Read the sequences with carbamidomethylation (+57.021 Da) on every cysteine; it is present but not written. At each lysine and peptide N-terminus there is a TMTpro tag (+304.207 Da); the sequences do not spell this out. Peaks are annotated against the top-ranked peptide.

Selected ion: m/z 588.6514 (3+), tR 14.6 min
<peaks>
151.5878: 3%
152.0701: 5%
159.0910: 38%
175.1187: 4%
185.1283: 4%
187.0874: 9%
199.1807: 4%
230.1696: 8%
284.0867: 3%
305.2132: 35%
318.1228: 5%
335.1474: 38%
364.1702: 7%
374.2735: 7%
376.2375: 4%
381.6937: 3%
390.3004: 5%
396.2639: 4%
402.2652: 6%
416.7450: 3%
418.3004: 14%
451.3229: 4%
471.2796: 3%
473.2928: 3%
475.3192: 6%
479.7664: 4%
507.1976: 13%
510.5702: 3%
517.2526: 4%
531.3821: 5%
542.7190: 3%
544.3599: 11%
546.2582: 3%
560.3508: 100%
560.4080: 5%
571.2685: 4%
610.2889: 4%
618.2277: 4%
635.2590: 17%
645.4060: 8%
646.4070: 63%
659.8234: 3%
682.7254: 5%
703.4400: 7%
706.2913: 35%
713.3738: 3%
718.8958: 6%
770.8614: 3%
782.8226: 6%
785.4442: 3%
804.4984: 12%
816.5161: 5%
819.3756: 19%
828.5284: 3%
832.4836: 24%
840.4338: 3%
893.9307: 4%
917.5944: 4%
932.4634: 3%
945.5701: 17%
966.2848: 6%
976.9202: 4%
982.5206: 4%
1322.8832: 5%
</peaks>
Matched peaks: 175.1187 [y1], 335.1474 [y2], 507.1976 [y4], 635.2590 [y5], 706.2913 [y6], 819.3756 [y7], 932.4634 [y8], 418.3004 [b1], 531.3821 [b2], 646.4070 [b3], 832.4836 [b4], 945.5701 [b5], 318.1228 [y2-NH3], 618.2277 [y5-NH3], 390.3004 [a1], 185.1283 [internal IA], 159.0910 [Imm-W], 305.2132 [cleaved tag]
Best hit: LIDWLIAQGDCR, very strong
Elemental formula: C72[13C]7H127N19[15N]2O22S
Matched intensity: 52%
Bonds covered: 10 of 11
Species: Homo sapiens

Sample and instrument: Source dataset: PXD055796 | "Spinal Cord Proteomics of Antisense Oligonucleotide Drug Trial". The sample analysed here came from Homo sapiens. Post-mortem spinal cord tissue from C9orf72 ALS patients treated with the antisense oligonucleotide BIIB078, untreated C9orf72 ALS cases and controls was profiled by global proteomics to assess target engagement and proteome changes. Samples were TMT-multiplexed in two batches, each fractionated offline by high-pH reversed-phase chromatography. Sample conditions: run type: fraction series; material: spinal cord tissue; extract: high-pH reversed-phase peptide fraction; fraction: 23. The proteins had been digested by trypsin. The spectra come from Orbitrap Astral, and fragmentation was by HCD.